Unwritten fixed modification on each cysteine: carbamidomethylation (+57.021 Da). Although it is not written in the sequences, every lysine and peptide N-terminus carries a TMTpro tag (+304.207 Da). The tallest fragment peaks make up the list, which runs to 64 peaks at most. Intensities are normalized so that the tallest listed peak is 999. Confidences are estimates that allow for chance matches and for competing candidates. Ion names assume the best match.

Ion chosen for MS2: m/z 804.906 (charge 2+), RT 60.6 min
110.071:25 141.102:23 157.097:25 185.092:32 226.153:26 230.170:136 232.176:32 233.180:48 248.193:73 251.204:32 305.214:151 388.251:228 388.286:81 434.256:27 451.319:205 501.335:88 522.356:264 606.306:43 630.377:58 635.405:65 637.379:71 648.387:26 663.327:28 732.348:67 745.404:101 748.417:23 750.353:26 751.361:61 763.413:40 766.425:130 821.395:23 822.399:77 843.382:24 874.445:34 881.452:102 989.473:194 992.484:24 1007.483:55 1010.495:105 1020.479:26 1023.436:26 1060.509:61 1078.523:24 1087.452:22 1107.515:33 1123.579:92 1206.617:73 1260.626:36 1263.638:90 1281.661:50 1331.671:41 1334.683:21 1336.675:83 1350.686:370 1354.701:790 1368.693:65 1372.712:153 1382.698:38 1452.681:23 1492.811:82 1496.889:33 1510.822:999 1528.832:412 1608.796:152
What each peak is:
305.214,whole tag
451.319,y1+
501.335,b2-H3PO4+
522.356,y2+
630.377,b3-H3PO4+
637.379,y3+
745.404,b4-H3PO4+
748.417,y4-H2O+
766.425,y4+
843.382,b4+
874.445,b5-H3PO4+
881.452,y5+
989.473,b6-H3PO4+
992.484,y6-H2O+
1010.495,y6+
1060.509,b7-H3PO4+
1087.452,b6+
1123.579,y7+
1608.796,precursor+
Putative peptide: T[Phospho]IEDEDAK (0.99)
PTMs: phosphorylation on T1 | Chemical formula: C53[13C]14H112N11[15N]4O27P | Monoisotopic mass: 1607.7941 Da | Share of listed intensity explained: 29% | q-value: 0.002 | From protein: Calcium/calmodulin-dependent protein kinase type II subunit beta (Camk2b, P08413) | Measured neutral mass: 1607.797 Da | Cleavage: one end was not made by the enzyme | Order not shown by the fragments: none

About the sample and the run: Biological source: Rattus norvegicus. The proteins underwent trypsin digestion. The instrument in this experiment was Q Exactive HF.